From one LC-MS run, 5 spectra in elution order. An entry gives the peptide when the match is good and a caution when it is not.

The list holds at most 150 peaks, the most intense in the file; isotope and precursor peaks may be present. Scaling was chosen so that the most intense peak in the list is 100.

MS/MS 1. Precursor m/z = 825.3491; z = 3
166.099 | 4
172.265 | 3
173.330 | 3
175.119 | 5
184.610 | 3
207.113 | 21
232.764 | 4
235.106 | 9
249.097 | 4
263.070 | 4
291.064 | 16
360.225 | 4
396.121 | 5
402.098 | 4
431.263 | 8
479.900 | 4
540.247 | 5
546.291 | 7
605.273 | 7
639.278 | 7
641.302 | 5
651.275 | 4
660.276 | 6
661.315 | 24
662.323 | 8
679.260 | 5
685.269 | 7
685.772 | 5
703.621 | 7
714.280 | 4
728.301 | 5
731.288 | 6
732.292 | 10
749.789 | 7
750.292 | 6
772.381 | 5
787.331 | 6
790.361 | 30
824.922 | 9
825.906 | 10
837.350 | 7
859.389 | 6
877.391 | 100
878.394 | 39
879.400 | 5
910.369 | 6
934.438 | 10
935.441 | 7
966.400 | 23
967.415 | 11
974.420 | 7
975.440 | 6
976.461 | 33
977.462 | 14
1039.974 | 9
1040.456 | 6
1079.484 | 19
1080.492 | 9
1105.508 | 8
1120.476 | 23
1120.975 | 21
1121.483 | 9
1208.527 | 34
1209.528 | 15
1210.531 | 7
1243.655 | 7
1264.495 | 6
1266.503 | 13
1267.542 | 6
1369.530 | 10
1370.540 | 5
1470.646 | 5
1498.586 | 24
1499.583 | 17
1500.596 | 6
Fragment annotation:
y3 +NVK: 360.23
y4 +A: 431.26
y5 +D: 546.29
y6 +D: 661.32
y7 +E: 790.36
y8 +S: 877.39
y9 +V: 976.46
y10 +E: 1105.51
y11 +C(cm): 1266.50
y18²⁺: 1039.97
y19²⁺ +C(cm): 1120.48
b2 +AY: 235.11
b3 +C(cm): 396.12
b7: 837.35
b8 +E: 966.40
b9 +L: 1079.48
b9²⁺: 540.25
b10 +E: 1208.53
b11 +C(cm): 1369.53
b11²⁺: 685.27
b12 +E: 1498.59
b12²⁺: 749.79
y8-H2O: 859.39
a2: 207.11
internal EC(cm)-CO: 263.07
internal EC(cm): 291.06
y6 iso1: 662.32
b11²⁺ iso1: 685.77
b12²⁺ iso1: 750.29
y8 iso1: 878.39
y8 iso2: 879.40
y9 iso1: 977.46
b9 iso1: 1080.49
y19²⁺ iso1: 1120.98
y19²⁺ iso2: 1121.48
b10 iso1: 1209.53
b10 iso2: 1210.53
b11 iso1: 1370.54
b12 iso1: 1499.58
b12 iso2: 1500.60
Putative IDs:
#1 AYC(cm)GERVELEC(cm)EVSEDDANVK [high, 99%]
Mods: carboxymethylation on C3 and carboxymethylation on C11; Calculated mass: 2473.0261 Da; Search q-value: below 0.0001

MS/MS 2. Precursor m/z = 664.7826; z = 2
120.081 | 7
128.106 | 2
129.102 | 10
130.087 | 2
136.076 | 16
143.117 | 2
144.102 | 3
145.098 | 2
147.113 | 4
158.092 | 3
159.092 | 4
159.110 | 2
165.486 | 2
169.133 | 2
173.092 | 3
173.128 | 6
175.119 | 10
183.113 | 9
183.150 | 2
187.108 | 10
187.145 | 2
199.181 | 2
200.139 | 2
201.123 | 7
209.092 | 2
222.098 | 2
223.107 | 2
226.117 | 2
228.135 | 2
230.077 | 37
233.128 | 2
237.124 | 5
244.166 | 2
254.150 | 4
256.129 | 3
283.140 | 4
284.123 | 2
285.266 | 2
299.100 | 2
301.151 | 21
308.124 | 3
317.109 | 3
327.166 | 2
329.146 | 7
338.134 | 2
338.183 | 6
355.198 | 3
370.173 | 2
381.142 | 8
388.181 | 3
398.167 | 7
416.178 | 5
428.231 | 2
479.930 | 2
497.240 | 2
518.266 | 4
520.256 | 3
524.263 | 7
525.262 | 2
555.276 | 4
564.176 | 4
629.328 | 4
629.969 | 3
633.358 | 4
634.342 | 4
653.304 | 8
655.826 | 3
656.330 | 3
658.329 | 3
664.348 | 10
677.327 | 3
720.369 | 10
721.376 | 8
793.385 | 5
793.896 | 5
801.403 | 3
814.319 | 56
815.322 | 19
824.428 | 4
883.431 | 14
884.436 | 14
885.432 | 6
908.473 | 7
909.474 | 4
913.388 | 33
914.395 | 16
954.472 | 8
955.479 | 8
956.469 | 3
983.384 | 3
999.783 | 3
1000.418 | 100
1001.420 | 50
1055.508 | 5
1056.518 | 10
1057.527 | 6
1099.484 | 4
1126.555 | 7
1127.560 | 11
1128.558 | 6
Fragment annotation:
y1 +R: 175.12
y2 +Y: 338.18
y3 +W: 524.26
y4 +E: 653.30
y5 +C(cm): 814.32
y6 +V: 913.39
y7 +S: 1000.42
y8 +V: 1099.48
b3 +GGD: 230.08
b4 +V: 329.15
b5 +S: 416.18
y1-NH3: 158.09
b5-H2O: 398.17
b6-H2O: 497.24
a4: 301.15
a5: 388.18
internal VS: 187.11
Imm-Y: 136.08
Imm-W: 159.09
y3 iso1: 525.26
y5 iso1: 815.32
y6 iso1: 914.40
y7 iso1: 1001.42
Putative IDs:
#1 GGDVSVC(cm)EWYR [high, 99%]
Mods: carboxymethylation on C7; Calculated mass: 1327.5503 Da; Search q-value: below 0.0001; Taxon: Sus scrofa
Apparently also in the isolation window: VTATAYSLC(cm)ALR [z=2] - b2 201.12, y4 520.26, y6 720.37, y7 883.43, y8 954.47, y10 1126.56

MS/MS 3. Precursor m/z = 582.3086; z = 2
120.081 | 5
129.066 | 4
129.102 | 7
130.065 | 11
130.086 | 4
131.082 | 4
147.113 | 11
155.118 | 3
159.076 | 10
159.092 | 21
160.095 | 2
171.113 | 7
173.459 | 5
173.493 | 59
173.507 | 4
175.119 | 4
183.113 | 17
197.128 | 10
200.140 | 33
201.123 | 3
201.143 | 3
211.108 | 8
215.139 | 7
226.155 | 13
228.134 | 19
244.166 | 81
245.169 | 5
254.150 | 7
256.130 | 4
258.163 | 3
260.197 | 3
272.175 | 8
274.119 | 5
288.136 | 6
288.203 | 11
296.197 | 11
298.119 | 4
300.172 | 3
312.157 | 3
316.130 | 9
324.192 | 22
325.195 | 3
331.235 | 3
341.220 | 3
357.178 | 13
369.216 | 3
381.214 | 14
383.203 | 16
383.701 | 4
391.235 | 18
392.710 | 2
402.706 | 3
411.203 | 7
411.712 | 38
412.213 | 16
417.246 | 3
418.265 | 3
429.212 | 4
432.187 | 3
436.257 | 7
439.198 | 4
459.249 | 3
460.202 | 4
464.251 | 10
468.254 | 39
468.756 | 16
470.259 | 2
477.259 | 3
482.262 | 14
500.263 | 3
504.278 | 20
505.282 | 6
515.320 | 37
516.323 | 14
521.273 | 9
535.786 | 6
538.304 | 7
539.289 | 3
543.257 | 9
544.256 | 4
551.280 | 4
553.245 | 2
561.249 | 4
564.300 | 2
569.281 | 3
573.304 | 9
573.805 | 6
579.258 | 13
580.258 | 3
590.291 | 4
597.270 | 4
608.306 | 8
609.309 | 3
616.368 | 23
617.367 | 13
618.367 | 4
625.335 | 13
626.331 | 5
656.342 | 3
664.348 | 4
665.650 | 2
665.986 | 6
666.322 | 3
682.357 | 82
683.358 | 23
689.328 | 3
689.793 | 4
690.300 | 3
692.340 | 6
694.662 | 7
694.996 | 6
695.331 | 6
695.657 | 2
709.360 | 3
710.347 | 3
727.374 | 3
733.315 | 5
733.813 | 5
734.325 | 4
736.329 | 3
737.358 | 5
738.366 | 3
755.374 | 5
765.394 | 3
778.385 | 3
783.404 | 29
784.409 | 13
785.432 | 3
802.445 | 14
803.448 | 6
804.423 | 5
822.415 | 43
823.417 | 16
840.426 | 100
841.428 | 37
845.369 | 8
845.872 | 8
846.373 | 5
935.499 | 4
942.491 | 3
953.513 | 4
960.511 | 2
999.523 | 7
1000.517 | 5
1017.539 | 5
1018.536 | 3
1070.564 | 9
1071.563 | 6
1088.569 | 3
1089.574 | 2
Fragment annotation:
y1 +K: 147.11
y2 +P: 244.17
y3 +F: 391.24
y4 +F: 538.30
y5 +S: 625.34
y6 +G: 682.36
y7 +T: 783.40
y8 +G: 840.43
y9 +I: 953.51
y9²⁺: 477.26
b2 +(pyro)-QV: 211.11
b3 +I: 324.19
b4 +G: 381.21
b5 +T: 482.26
b6 +G: 539.29
y1-H2O: 129.10
y1-NH3: 130.09
y2-H2O: 226.16
y6-H2O: 664.35
y7-H2O: 765.39
y7-H2O²⁺: 383.20
y8-H2O: 822.42
y8-H2O²⁺: 411.71
y9-H2O: 935.50
y9-H2O²⁺: 468.25
b5-H2O: 464.25
b6-H2O: 521.27
b7-H2O: 608.31
b8-H2O: 755.37
a2: 183.11
a3: 296.20
precursor-H2O²⁺: 573.30
internal GT-CO: 131.08
internal GT: 159.08
internal IG: 171.11
internal GSFF: 439.20
Imm-F: 120.08
y2 iso1: 245.17
b3 iso1: 325.20
y7-H2O²⁺ iso1: 383.70
y8-H2O²⁺ iso1: 412.21
y9-H2O²⁺ iso1: 468.76
precursor-H2O²⁺ iso1: 573.81
b7-H2O iso1: 609.31
y6 iso1: 683.36
y7 iso1: 784.41
y8-H2O iso1: 823.42
y8 iso1: 841.43
Putative IDs:
#1 (pyro)-QVIGTGSFFPK [high, 99%]
Mods: cyclisation to pyroglutamate on the N-terminus; Calculated mass: 1162.6023 Da; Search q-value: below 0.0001

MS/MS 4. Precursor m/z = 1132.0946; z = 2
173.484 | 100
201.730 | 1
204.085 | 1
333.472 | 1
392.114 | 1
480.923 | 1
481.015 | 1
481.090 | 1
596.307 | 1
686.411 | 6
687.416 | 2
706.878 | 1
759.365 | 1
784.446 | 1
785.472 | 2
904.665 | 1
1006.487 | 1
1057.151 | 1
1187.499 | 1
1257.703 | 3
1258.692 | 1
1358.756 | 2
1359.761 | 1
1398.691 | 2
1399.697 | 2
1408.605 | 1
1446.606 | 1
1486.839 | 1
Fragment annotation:
y6: 686.41
y7 +V: 785.47
y11: 1257.70
y12 +T: 1358.76
y13 +Q: 1486.84
b9: 1006.49
b6-H2O: 596.31
b7-H2O: 759.37
y6 iso1: 687.42
y12 iso1: 1359.76
Putative IDs:
#1 ALQEATYQTPDFIVPLTDLK [fairly high, 90%]
Mods: none; Calculated mass: 2262.1784 Da; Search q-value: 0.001

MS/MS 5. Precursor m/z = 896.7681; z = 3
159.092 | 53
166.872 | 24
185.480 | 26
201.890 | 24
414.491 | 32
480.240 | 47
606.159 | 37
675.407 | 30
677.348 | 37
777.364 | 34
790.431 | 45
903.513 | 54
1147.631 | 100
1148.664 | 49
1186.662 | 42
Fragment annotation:
y6: 677.35
y7 +L: 790.43
y8 +L: 903.51
y10 +PF: 1147.63
Imm-W: 159.09
Putative IDs:
#1 GVDC(cm)PYLATYVDWPFLLESQVSK [low, 60%]

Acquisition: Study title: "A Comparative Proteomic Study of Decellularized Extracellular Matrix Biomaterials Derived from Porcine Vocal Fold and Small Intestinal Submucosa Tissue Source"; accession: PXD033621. The sample is from Sus scrofa. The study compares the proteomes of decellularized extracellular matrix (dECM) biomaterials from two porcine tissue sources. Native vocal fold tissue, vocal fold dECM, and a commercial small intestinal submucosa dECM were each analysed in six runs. Recorded for this sample: material: vocal fold; treatment: native (not decellularized). The protease used was trypsin. Note that the instrument was Orbitrap Fusion.